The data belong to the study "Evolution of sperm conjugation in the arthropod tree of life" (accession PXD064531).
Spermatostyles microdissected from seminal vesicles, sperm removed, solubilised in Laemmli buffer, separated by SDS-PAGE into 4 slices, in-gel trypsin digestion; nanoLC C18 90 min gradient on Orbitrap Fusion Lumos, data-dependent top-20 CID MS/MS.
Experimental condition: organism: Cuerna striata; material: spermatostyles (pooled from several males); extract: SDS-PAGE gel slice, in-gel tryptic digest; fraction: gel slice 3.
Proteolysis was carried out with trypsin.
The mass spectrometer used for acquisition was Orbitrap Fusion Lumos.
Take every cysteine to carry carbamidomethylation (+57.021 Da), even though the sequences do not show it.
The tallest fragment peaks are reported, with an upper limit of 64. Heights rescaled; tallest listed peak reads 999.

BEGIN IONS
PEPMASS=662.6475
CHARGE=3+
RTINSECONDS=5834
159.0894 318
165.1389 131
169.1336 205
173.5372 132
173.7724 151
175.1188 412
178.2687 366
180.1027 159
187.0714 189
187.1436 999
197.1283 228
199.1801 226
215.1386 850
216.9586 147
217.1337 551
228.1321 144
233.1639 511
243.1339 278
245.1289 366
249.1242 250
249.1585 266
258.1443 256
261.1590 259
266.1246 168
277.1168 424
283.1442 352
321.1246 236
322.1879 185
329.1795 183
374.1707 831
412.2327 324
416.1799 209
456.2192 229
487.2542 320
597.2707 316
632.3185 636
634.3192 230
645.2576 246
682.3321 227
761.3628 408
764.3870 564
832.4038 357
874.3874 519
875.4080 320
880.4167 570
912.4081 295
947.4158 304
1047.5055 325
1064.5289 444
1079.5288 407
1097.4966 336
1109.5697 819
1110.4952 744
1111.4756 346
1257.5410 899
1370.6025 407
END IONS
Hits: {"IEPFEIFYDAEGYHQK": "almost certain, 99%"}
Mods: none | Molecular formula: C94H128N20O28 | Calculated monoisotopic mass: 1984.9207 Da | Mass error: -0.0 ppm | Bonds covered: 9 of 15 | Protein: peptide-methionine (S)-S-oxide reductase (g.35122, A0A1B6G457) | Residues: 147-162 | Order taken from the database: I1-E2, P3-F4, E5-I6, G12-Y13, H14-K16
What each peak is:
a2 215.1386
b2 243.1339
y2-NH3 258.1443
EPF internal 374.1707
y3 412.2327
b4 487.2542
y5 632.3185
y6 761.3628
y7 832.4038
y8 947.4158
y9 1110.4952
y10 1257.5410